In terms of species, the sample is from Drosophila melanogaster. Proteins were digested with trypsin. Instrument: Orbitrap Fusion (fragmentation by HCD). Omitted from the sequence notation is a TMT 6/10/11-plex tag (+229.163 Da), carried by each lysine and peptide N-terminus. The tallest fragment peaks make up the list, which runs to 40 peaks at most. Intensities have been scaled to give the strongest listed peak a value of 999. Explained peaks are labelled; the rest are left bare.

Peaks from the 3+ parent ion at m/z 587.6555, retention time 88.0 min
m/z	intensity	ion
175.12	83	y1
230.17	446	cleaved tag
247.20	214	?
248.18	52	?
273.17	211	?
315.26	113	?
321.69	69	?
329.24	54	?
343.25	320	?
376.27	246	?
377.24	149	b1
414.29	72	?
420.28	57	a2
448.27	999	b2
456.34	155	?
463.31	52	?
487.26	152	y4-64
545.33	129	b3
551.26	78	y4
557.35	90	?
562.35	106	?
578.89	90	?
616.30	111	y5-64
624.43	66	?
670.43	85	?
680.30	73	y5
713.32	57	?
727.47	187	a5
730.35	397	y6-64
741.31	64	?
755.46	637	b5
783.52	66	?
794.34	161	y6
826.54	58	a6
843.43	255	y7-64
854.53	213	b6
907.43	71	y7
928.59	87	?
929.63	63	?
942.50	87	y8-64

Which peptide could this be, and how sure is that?
* FAPPLVINETQM[+15.9949]R	very high